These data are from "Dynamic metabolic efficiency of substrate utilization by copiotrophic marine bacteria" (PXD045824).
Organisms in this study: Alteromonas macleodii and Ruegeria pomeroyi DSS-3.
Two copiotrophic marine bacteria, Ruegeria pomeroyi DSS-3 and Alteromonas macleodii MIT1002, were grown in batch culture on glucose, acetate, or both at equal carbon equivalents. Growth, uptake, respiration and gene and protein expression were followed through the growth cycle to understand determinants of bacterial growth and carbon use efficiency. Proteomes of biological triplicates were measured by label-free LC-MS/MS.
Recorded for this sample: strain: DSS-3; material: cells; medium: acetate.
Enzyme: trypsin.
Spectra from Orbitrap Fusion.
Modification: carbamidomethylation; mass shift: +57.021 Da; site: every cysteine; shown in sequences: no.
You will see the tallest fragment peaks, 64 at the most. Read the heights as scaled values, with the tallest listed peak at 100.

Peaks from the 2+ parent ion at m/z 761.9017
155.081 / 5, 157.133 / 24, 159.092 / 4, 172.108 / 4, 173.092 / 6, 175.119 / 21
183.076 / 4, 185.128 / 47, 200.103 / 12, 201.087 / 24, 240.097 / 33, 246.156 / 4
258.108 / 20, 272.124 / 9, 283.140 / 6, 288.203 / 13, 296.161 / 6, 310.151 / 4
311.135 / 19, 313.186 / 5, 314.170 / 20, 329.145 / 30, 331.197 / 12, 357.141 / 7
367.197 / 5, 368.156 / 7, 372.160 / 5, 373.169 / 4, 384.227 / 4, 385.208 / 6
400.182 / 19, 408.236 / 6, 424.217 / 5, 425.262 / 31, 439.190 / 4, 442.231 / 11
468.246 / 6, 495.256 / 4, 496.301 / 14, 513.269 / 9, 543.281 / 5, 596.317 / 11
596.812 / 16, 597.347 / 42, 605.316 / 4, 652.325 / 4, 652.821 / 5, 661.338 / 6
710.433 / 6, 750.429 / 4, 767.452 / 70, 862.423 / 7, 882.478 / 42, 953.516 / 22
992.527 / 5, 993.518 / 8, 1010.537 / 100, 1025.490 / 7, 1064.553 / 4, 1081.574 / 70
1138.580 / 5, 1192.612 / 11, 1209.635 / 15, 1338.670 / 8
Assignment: IAEQAGADGITAHLR
Probability: 65%
Also possible: LAEQAGADGITAHLR 35%
Leucine and isoleucine cannot be told apart here.
Annotation (best match): 175.12 = y1; 288.20 = y2; 425.26 = y3; 496.30 = y4; 597.35 = y5; 710.43 = y6; 767.45 = y7; 384.23 = y7^2; 882.48 = y8; 953.52 = y9; 1010.54 = y10; 1081.57 = y11; 1209.64 = y12; 605.32 = y12^2; 1338.67 = y13; 185.13 = b2; 314.17 = b3; 442.23 = b4; 513.27 = b5; 408.24 = y3-17; 750.43 = y7-17; 992.53 = y10-18; 993.52 = y10-17; 1064.55 = y11-17; 1192.61 = y12-17; 596.32 = y12-18^2; 596.81 = y12-17^2; 296.16 = b3-18; 424.22 = b4-18; 495.26 = b5-18; 157.13 = a2; 155.08 = internal TA-18; 172.11 = internal QA-28; 173.09 = internal TA; 183.08 = internal AE-18; 200.10 = internal QA; 201.09 = internal AE; 240.10 = internal EQ-18; 258.11 = internal EQ; 310.15 = internal TAH; 311.14 = internal AEQ-18; 329.15 = internal AEQ; 400.18 = internal AEQA